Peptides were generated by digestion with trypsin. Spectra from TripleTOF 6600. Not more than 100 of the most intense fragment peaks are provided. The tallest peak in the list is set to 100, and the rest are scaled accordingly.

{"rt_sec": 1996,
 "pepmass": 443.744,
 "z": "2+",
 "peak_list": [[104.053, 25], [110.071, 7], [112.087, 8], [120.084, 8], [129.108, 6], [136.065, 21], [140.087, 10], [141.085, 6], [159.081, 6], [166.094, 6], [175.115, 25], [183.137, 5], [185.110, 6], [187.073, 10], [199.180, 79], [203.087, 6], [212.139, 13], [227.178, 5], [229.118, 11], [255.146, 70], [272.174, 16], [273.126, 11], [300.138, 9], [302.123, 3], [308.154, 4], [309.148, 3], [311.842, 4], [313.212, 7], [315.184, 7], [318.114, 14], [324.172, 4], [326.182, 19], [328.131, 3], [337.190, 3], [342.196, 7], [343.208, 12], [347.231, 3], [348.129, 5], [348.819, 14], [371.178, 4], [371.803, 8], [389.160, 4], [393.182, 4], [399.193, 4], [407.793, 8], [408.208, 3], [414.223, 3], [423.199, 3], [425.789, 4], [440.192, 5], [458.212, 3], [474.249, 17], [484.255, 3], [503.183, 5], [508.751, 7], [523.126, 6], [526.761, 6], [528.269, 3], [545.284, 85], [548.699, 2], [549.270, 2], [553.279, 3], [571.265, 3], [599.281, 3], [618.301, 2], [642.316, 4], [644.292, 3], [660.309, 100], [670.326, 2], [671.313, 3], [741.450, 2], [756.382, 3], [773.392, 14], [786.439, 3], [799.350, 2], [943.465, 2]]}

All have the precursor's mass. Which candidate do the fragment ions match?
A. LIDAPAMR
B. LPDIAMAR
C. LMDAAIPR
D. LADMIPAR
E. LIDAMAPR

E, which is LIDAMAPR. Number of matched b and y ions: 7 for A, 2 for B, 3 for C, 3 for D and 9 for E.

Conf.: confident, 99%
Fragment assignments: 104.053 -> imm M, 112.087 -> imm R-NH3, 175.115 -> y1, 199.180 -> a2, 227.178 -> b2, 229.118 -> y4-NH3++, 255.146 -> y2-NH3, 272.174 -> y2, 300.138 -> int MAP, 326.182 -> y3-NH3, 342.196 -> b3, 343.208 -> y3, 474.249 -> y4, 528.269 -> y5-NH3, 545.284 -> y5, 660.309 -> y6, 756.382 -> y7-NH3, 773.392 -> y7